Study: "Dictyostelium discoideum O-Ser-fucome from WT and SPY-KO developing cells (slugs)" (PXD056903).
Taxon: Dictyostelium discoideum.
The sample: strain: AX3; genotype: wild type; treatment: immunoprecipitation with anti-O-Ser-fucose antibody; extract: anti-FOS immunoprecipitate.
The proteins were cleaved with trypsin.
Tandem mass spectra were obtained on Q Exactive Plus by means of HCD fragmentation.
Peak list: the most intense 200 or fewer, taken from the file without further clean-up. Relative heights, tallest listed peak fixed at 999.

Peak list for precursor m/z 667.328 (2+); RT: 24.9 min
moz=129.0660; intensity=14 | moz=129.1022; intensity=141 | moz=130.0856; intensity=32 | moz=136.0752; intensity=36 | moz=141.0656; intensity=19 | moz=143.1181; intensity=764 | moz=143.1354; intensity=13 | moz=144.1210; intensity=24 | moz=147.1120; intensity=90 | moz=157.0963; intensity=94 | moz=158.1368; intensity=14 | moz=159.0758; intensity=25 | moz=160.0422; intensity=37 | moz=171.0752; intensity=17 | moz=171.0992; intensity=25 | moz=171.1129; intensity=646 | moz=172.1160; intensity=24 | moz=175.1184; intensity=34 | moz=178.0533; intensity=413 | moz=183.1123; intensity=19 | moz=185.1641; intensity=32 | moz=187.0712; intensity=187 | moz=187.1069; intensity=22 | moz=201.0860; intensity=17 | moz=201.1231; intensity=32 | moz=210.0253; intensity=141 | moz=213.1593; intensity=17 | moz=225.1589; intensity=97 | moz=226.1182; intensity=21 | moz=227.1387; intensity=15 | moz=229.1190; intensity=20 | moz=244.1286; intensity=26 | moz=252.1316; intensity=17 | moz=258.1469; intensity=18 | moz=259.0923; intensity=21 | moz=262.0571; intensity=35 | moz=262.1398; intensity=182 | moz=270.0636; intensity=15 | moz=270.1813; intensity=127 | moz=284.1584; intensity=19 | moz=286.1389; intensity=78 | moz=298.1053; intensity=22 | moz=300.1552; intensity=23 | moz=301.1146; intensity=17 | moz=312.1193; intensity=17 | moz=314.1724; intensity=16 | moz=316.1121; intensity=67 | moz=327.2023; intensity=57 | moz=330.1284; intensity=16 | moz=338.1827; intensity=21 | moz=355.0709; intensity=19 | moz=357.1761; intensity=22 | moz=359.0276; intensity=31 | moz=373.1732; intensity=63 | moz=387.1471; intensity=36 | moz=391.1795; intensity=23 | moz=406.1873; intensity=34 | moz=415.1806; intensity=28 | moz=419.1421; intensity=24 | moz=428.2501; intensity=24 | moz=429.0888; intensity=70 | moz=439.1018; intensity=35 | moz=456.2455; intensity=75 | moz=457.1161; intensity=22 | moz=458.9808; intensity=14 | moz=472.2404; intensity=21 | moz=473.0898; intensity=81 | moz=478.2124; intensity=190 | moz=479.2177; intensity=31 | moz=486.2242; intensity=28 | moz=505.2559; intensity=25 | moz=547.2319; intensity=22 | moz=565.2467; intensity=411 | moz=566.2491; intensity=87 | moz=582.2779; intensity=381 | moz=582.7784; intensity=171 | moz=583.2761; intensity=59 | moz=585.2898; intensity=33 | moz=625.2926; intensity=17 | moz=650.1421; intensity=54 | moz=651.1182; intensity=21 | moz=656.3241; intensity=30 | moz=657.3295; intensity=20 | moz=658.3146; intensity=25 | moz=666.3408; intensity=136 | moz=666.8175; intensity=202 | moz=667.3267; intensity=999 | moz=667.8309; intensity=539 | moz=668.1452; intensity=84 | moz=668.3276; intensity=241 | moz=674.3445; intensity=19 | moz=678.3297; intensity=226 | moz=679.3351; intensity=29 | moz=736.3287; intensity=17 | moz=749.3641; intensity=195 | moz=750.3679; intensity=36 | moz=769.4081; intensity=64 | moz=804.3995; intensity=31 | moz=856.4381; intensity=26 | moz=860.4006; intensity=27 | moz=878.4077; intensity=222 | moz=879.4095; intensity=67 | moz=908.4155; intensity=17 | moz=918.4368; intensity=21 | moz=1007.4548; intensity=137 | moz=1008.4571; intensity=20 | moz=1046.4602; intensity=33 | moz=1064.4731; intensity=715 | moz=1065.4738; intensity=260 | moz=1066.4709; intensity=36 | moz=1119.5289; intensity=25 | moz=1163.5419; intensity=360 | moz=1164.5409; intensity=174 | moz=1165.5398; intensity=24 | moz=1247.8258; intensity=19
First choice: AVVGEEALSSEDK
Reliability: almost certain, 99%
Mods: none; Share of listed intensity explained: 80%; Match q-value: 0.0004; Stretches of unproven order: A1-V2
Peak labels: 129.10 y1-H2O; 130.09 y1-NH3; 143.12 a2; 144.12 a2+i; 147.11 y1; 157.10 VG internal; 159.08 GE-CO internal; 171.11 b2; 172.12 b2+i; 183.11 LS-H2O internal; 187.07 GE internal; 201.09 EA internal; 201.12 LS internal; 244.13 y2-H2O; 259.09 EE internal; 262.14 y2; 270.18 b3; 286.14 VGE internal; 298.11 GEE-H2O internal; 312.12 EEA-H2O internal; 314.17 EAL internal; 316.11 GEE internal; 327.20 b4; 330.13 EEA internal; 373.17 y3-H2O; 391.18 y3; 415.18 VGEE internal; 419.14 SSED internal; 428.25 a5; 456.25 b5; 478.21 y4; 479.22 y4+i; 547.23 y5-H2O; 565.25 y5; 566.25 y5+i; 582.28 y11(2+); 582.78 y11(2+)+i; 583.28 y11(2+)+2i; 585.29 b6; 656.32 b7; 657.33 b7+i; 658.31 prec-H2O(2+); 667.33 prec(2+); 667.83 prec(2+)+i; 668.33 prec(2+)+2i; 678.33 y6; 679.34 y6+i; 749.36 y7; 750.37 y7+i; 769.41 b8; 856.44 b9; 860.40 y8-H2O; 878.41 y8; 879.41 y8+i; 1007.45 y9; 1008.46 y9+i; 1046.46 y10-H2O; 1064.47 y10; 1065.47 y10+i; 1066.47 y10+2i; 1163.54 y11; 1164.54 y11+i; 1165.54 y11+2i